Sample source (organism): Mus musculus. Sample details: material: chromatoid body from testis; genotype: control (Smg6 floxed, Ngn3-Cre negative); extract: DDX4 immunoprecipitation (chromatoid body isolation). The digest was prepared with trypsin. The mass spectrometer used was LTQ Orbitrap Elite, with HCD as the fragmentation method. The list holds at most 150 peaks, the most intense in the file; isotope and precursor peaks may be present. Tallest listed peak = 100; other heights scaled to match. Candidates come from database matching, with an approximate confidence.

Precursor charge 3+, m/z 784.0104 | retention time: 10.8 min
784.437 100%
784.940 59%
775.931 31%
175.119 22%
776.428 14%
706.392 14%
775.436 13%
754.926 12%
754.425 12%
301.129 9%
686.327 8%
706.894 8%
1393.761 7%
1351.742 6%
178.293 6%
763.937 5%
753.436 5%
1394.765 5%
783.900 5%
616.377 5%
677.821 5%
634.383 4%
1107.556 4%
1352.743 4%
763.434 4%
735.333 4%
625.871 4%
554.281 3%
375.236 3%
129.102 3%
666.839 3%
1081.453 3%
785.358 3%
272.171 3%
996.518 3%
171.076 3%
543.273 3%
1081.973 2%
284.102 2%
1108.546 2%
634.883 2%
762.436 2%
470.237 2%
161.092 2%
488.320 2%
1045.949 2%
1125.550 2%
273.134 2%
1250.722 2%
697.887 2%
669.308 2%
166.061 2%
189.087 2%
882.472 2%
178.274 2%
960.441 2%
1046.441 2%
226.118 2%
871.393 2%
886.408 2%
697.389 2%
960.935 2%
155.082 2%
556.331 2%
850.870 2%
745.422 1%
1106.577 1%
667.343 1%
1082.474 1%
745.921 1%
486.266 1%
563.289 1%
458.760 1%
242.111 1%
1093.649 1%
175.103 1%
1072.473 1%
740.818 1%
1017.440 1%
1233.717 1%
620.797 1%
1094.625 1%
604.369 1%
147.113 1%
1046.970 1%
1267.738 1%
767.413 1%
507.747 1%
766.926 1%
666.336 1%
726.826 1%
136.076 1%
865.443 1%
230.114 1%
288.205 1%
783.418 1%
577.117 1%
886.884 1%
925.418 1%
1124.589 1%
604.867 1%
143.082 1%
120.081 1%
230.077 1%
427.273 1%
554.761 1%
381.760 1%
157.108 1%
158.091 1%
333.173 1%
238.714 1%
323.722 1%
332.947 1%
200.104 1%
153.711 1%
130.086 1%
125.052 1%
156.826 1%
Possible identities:
1) TSAGDFAAAREESADGTGADHGEK, probability 90%
Modifications: none
Elemental formula: C94H144N30O41
Monoisotopic mass: 2349.0105 Da
Precursor mass error: -0.5 ppm
Matched intensity: 6%
Order taken from the database: T1-S2, D5-F6, A8-D15, G16-D20, G22-E23
Peaks accounted for: y_1-H2O at 129.102, y_22²⁺ at 1081.453, b_2-H2O at 171.076, y_4 at 470.237, a_2 at 161.092, y_21²⁺ at 1045.949, b_2 at 189.087, y_9 at 871.393, y_18²⁺ at 886.408, y_17²⁺ at 850.870, b_3-H2O at 242.111, y_22-H2O²⁺ at 1072.473, y_20²⁺ at 1017.440, y_1 at 147.113, imm F at 120.081, y_3 at 333.173, y_1-NH3 at 130.086
Looks chimeric with: VDNDENEHQLSLR, charge 2, m/z 784.87; its peaks: y_1 at 175.119, y_2 at 288.205, y_3 at 375.236, y_4 at 488.320, y_5 at 616.377, y_6 at 753.436, y_7 at 882.472, y_8 at 996.518